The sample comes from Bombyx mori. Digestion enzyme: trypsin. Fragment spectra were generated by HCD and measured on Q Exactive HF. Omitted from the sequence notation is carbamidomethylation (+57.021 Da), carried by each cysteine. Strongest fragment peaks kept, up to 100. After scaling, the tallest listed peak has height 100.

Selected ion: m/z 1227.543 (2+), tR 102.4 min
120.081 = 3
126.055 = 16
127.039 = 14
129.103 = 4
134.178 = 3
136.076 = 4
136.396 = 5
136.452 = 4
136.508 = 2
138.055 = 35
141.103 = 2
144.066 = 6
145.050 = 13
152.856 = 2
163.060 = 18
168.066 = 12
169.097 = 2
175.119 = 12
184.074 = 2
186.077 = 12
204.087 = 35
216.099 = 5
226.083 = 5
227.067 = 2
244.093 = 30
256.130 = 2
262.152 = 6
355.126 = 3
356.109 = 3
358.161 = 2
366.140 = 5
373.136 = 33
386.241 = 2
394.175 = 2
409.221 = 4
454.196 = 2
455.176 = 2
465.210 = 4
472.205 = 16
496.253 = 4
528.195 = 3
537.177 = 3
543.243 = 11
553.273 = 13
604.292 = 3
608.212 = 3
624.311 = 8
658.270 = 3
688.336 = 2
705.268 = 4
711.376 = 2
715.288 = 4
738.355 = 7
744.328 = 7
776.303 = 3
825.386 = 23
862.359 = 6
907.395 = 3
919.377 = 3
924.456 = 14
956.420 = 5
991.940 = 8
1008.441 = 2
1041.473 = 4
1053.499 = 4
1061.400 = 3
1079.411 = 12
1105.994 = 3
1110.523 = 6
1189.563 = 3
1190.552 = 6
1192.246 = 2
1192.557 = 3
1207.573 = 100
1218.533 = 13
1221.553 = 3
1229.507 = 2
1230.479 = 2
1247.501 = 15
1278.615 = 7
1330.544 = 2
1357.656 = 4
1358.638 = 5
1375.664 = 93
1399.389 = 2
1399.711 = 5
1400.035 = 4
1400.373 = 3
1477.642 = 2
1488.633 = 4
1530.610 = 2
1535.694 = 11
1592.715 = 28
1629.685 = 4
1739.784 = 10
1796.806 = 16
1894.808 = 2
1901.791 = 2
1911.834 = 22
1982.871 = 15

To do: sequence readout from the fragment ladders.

The 2+ precursor ion, m/z 1227.543, has neutral mass 2453.071 Da.

y series, C-terminal residue first, counted from water plus a proton (19.018):
y1 175.119: +156.101 = R
y2 262.152: +87.033 = S
y3 409.221: +147.069 = F
y4 496.253: +87.032 = S
y5 553.273: +57.020 = G
y6 624.311: +71.038 = A
y7 738.355: +114.044 = N
y8 825.386: +87.031 = S
y9 924.456: +99.070 = V
y10 1053.499: +129.043 = E
y11 1110.523: +57.024 = G
y12 1207.573: +97.050 = P
y13 1278.615: +71.042 = A
y14 1375.664: +97.049 = P
y15 1535.694: +160.030 = C(+57.02)
y16 1592.715: +57.021 = G
y17 1739.784: +147.069 = F
y18 1796.806: +57.022 = G
y19 1911.834: +115.028 = a gap consistent with D
y20 1982.871: +71.037 = A
MH+ minus the last y ion: 471.21 = an unassigned stretch

From the N-terminus, the b series, with one proton (1.007) as its origin:
b2 244.093: +243.086 = possibly D + Q, or E + N, or G + W (order not shown)
b3 373.136: +129.043 = E
b4 472.205: +99.069 = V
b5 543.243: +71.038 = A
b6 658.270: +115.027 = a gap consistent with D
b7 715.288: +57.018 = G
b8 862.359: +147.071 = F
b9 919.377: +57.018 = G
b10 1079.411: +160.034 = C(+57.02)
b12 1247.501: +168.090 = possibly A + P (order not shown)
b 1530.610: +283.109 = an unassigned stretch
b 1629.685: +99.075 = V
b 1901.791: +272.106 = an unassigned stretch

Partial sequence: <243.086>EVA<115.027>GFGCPAPGEVSNAGSFSR.

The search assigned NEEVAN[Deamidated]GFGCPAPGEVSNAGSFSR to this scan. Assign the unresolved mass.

243.086: NE, 243.086 by calculation
115.027: N[Deamidated], 115.027 by calculation
Its calculated mass is 2453.055 Da, and the precursor gives 2453.071.

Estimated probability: 99%
Peak annotations: immonium F 120.081, internal PA-CO 141.103, internal PA 169.097, y1 175.119, a2 216.099, b2-H2O 226.083, b2-NH3 227.067, b2 244.093, y2 262.152, b3-H2O 355.126, b3-NH3 356.109, internal EEV 358.161, b3 373.136, y3 409.221, b4-H2O 454.196, b4-NH3 455.176, b4 472.205, y4 496.253, b5 543.243, y5 553.273, y12^2 604.292, y6 624.311, b6 658.270, y14^2 688.336, b7 715.288, y7 738.355, y8 825.386, b8 862.359, b9 919.377, y9 924.456, y19^2 956.420, y20^2 991.940, y21^2 1041.473, y10 1053.499, b10-H2O 1061.400, b10 1079.411, y22^2 1105.994, y11 1110.523, y12-H2O 1189.563, y12-NH3 1190.552, y12 1207.573, p-H2O^2 1218.533, b12-NH3 1230.479, b12 1247.501, y13 1278.615, y14-H2O 1357.656, y14-NH3 1358.638, y14 1375.664, b15 1530.610, y15 1535.694, y16 1592.715, b16 1629.685, y17 1739.784, y18 1796.806, y19-NH3 1894.808, b19 1901.791, y19 1911.834, y20 1982.871